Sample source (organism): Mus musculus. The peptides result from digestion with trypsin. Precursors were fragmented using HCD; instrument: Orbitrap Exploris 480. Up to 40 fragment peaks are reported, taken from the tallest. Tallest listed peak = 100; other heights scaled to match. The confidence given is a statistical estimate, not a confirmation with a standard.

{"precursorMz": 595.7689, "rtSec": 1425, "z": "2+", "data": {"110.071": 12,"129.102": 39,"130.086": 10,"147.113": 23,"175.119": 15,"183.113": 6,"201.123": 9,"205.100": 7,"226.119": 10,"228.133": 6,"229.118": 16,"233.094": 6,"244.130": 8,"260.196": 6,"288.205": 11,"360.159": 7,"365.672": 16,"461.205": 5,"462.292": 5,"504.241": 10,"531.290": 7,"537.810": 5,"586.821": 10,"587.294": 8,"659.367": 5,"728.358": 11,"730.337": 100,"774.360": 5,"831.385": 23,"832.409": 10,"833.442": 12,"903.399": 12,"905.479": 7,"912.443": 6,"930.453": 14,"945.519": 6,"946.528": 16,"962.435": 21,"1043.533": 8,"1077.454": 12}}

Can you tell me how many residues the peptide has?
A total of 10 residues.

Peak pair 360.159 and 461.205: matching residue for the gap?
The gap is 101.046, which matches threonine (T), residue mass 101.048.

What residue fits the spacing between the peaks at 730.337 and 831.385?
Gap of 101.048 observed, consistent with residue mass 101.048 for threonine (T).

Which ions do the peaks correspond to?
y1 +R at 175.119, y4 +EAE at 504.241, y6 +PE at 730.337, y6²⁺ at 365.672, y7 +T at 831.385, y9 +N[Deamidated]M at 1077.454, b2 +LN[Deamidated] at 229.118, b3 +M at 360.159, b4 +T at 461.205, a2 at 201.123, MT-CO internal at 205.100, MT internal at 233.094

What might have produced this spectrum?
LN[Deamidated]MTPEEAER, probability 0.90

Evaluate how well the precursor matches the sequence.
Theoretical m/z 595.7715; mass error -4.4 ppm.